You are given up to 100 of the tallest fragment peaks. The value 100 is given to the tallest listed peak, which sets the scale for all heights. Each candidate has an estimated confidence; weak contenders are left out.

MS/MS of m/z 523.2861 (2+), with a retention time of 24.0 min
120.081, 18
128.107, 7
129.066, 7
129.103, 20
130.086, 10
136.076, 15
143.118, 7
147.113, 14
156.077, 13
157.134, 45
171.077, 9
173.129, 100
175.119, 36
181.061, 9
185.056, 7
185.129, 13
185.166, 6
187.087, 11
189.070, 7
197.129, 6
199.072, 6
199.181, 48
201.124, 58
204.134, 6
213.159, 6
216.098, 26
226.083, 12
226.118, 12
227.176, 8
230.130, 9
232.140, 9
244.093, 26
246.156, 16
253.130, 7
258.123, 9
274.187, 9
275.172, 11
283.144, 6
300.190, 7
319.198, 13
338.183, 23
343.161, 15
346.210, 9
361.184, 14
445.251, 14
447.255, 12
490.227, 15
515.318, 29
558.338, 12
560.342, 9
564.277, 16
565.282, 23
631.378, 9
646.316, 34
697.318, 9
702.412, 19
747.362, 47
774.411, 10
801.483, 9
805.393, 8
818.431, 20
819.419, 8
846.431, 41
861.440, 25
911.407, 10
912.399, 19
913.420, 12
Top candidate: NEVAALTAAGK selected as M+1 (0.90)
Calculated monoisotopic mass: 1043.5611 Da
Matched intensity: 18%
Residues the ladder does not order: N1-E2
Annotated peaks: 147.113 -> y1; 204.134 -> y2; 275.172 -> y3; 346.210 -> y4; 447.255 -> y5; 560.342 -> y6; 631.378 -> y7; 702.412 -> y8; 801.483 -> y9; 244.093 -> b2; 343.161 -> b3; 129.103 -> y1-H2O; 130.086 -> y1-NH3; 226.083 -> b2-H2O; 216.098 -> a2

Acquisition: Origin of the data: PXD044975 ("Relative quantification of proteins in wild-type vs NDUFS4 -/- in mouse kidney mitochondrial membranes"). Species of origin: Mus musculus. Enzyme used for proteolysis: trypsin. Precursors were fragmented using HCD; instrument: Q Exactive HF.